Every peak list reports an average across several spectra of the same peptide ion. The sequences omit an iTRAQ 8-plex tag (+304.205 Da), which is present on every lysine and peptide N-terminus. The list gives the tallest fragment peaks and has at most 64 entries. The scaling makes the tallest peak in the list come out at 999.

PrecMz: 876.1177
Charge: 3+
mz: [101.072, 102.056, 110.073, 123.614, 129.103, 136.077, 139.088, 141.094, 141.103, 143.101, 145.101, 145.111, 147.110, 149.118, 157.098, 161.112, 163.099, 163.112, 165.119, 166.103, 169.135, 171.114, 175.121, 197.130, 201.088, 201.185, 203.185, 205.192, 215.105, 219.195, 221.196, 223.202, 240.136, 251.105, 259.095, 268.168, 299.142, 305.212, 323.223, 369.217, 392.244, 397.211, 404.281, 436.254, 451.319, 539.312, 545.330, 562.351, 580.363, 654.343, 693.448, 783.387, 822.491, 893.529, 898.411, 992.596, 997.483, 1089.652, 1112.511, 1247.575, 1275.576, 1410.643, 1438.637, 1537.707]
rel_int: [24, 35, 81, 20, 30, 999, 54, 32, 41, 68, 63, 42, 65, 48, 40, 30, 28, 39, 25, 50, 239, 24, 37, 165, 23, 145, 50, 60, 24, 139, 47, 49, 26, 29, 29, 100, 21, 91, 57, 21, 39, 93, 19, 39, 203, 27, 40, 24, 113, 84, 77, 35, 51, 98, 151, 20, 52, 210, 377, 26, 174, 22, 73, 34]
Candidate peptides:
- SFDEDVDYYVPVAEIEK [0.99]
Modifications: only the fixed ones | Theoretical neutral mass: 2625.3311 Da | Species: Escherichia coli | Order taken from the database: none
Assignments:
102.056,immonium E
136.077,immonium Y
169.135,internal VP-CO
171.114,internal VA
197.130,internal VP
201.088,internal AE
215.105,internal DV
268.168,internal PVA
305.212,whole tag
392.244,b1
397.211,internal PVAE
451.319,y1
539.312,b2
545.330,y7 2+
562.351,y2-H2O
580.363,y2
654.343,b3
693.448,y3
783.387,b4
822.491,y4
893.529,y5
898.411,b5
992.596,y6
997.483,b6
1089.652,y7
1112.511,b7
1247.575,a8
1275.576,b8
1410.643,a9
1438.637,b9
1537.707,b10

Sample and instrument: The sample analysed here came from Escherichia coli. Fragmentation method: HCD.